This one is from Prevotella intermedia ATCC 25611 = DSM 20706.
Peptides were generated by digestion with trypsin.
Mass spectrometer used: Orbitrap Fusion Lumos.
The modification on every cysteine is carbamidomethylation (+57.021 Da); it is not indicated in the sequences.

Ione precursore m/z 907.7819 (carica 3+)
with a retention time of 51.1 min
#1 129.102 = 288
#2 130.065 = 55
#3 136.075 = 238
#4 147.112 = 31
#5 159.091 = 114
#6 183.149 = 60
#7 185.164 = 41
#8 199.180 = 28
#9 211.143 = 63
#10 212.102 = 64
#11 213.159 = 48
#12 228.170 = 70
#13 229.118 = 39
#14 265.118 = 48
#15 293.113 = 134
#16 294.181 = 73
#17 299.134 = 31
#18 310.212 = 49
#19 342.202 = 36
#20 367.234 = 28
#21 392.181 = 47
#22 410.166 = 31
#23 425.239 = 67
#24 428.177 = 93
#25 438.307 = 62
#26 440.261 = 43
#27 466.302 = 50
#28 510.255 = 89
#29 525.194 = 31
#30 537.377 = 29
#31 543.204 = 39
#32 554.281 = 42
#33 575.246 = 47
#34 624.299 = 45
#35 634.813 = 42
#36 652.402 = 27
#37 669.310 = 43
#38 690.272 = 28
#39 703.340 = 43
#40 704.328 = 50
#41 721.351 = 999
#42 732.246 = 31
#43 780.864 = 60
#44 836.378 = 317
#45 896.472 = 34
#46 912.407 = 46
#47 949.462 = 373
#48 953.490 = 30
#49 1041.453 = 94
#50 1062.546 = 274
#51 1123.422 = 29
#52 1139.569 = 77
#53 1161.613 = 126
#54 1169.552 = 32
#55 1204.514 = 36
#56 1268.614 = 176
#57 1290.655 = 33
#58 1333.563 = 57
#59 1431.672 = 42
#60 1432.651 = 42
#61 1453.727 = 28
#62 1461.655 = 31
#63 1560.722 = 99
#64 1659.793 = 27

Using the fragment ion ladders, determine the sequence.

Precursor m/z 907.7819 at 3+ works out to 2720.324 Da neutral mass.

y ladder, read from the C-terminal end, beginning with water plus a proton (19.018):
y1 147.112: +128.094 = K
y2 294.181: +147.069 = F
y4 510.255: +216.074 = a gap, perhaps D + T, or E + S
y5 624.299: +114.044 = N
y6 721.351: +97.052 = P
y7 836.378: +115.027 = D
y8 949.462: +113.084 = L/I
y9 1062.546: +113.084 = L/I
y10 1161.613: +99.067 = V
y11 1290.655: +129.042 = E
y12 1453.727: +163.072 = Y
Spacing between the final y ion and MH+: 1267.60 = residues not identified by this step

The b series is read from the N-terminus and starts from a proton (1.007):
b2 228.170: +227.163 = a gap, perhaps K + V
b4 438.307: +210.137 = a gap, perhaps L/I + P
b5 537.377: +99.070 = V
b6 652.402: +115.025 = D
b8 896.472: +244.070 = a gap, perhaps D + E, or M(+15.99) + P
b9 953.490: +57.018 = G
b10 1139.569: +186.079 = W
b11 1268.614: +129.045 = E
b12 1431.672: +163.058 = Y
b13 1560.722: +129.050 = E
b14 1659.793: +99.071 = V

Reading, N- to C-terminus: [227.163 Da][210.137 Da]VD[244.070 Da]GWEYEVLLDPN[216.074 Da]FK (unresolved stretches are given as masses). L stands for leucine or isoleucine, which have the same mass.

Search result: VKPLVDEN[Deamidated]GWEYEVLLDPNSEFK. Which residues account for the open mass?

Gap 227.163 -> VK (227.163)
Gap 210.137 -> PL (210.137)
Gap 244.070 -> EN[Deamidated] (244.070)
Gap 216.074 -> SE (216.075)
Its calculated mass is 2720.322 Da, and the precursor gives 2720.324.

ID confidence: 98%
Identified fragments: 147.11 y1, 294.18 y2, 510.26 y4, 624.30 y5, 721.35 y6, 836.38 y7, 949.46 y8, 1062.55 y9, 1161.61 y10, 1290.66 y11, 1453.73 y12, 228.17 b2, 438.31 b4, 537.38 b5, 652.40 b6, 896.47 b8, 953.49 b9, 1139.57 b10, 1268.61 b11, 634.81 b11++, 1431.67 b12, 1560.72 b13, 780.86 b13++, 1659.79 b14, 129.10 y1-H2O, 703.34 y6-H2O, 704.33 y6-NH3, 211.14 b2-NH3, 185.16 LV-CO internal, 212.10 PN internal, 213.16 LV internal, 229.12 EV internal, 265.12 EY-CO internal, 293.11 EY internal, 299.13 PNS internal, 310.21 PLV internal, 342.20 EVL internal, 392.18 YEV internal, 425.24 PLVD internal, 428.18 PNSE internal, 554.28 PLVDE internal, 575.25 PNSEF internal, 669.31 PLVDEN[Deamidated] internal, 136.08 Y immonium, 159.09 W immonium